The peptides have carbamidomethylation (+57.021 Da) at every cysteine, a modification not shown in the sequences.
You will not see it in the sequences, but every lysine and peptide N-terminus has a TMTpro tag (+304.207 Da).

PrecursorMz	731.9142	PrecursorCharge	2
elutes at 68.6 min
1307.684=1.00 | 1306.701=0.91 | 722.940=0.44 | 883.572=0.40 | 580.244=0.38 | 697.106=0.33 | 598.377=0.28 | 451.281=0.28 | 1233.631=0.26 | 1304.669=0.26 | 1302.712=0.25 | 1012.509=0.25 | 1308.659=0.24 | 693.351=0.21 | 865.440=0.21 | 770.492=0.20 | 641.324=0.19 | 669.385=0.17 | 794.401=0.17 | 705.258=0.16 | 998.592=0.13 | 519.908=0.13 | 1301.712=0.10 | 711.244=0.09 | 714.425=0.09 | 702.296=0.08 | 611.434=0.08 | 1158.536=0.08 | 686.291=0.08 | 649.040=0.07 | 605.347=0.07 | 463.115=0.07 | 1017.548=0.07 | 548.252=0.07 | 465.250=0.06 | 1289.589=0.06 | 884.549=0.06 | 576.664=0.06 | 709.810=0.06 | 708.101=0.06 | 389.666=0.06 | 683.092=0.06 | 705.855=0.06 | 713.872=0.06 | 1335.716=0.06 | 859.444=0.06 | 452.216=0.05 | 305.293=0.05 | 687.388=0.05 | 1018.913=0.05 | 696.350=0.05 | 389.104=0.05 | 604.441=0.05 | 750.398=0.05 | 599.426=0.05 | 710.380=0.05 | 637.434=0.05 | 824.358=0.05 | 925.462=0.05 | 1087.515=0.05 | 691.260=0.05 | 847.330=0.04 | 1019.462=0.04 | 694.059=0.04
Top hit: CDLTAFK [99%]
Modified residues: only the fixed ones
Theoretical neutral mass: 1461.8147 Da
Mass error: -0.6 ppm
Share of listed intensity explained: 20%
Bond coverage: 6 of 6
Observed mass: 1461.814 Da
Stretches of unproven order: none
Peak identities:
598.377: y2 +FK
770.492: y4 +TA
883.572: y5 +L
998.592: y6 +D
465.250: b1 +C
693.351: b3 +DL
794.401: b4 +T
865.440: b5 +A
1012.509: b6 +F

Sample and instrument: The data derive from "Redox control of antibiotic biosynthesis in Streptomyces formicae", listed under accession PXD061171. Source organism: Streptomyces formicae. Experimental condition: material: whole-cell biomass; medium: SFM agar; time: 5 days growth. Protease for the digest: trypsin. For these measurements the instrument was Orbitrap Eclipse and fragmentation was done by CID.